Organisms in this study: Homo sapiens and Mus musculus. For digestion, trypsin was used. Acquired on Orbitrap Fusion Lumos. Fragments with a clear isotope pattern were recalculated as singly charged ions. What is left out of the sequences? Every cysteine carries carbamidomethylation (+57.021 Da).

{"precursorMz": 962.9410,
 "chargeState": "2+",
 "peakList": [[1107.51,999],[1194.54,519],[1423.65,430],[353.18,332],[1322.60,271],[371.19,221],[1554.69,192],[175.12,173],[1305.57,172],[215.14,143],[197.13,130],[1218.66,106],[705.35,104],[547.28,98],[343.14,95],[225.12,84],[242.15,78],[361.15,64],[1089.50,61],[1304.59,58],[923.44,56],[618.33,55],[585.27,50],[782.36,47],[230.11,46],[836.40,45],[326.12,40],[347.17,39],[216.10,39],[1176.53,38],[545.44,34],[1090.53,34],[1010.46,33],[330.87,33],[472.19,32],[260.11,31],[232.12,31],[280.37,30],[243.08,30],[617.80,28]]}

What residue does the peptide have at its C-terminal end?
Arginine (R)

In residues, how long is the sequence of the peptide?
Length: 18 residues.

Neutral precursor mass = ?
Take the m/z, subtract 1.00728, multiply what remains by 2, and you get 1923.867 Da.

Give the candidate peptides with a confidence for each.
EIQMTQSPSSMSASLGDR [secure]

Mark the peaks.
175.12 (y1 +R), 347.17 (y3 +GD), 547.28 (y5 +SL), 618.33 (y6 +A), 705.35 (y7 +S), 836.40 (y8 +M), 923.44 (y9 +S), 1010.46 (y10 +S), 1107.51 (y11 +P), 1194.54 (y12 +S), 1322.60 (y13 +Q), 1423.65 (y14 +T), 1554.69 (y15 +M), 371.19 (b3 +EIQ), 1089.50 (b10), 1176.53 (y12-H2O), 1304.59 (y13-H2O), 1305.57 (y13-NH3), 225.12 (b2-H2O), 353.18 (b3-H2O), 585.27 (b5-H2O), 215.14 (a2), 216.10 (internal-QS), 230.11 (internal-TQ), 242.15 (internal-IQ), 260.11 (internal-QM), 343.14 (internal-QMT-H2O), 361.15 (internal-QMT)

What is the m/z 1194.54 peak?
Assignment for m/z 1194.54: y12, i.e. the last 12 residues (SPSSMSASLGDR), charge 1+.

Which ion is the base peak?
That's y11 at m/z 1107.51, in other words the last 11 residues (PSSMSASLGDR), charge 1+.

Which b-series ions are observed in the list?
b3 and b10.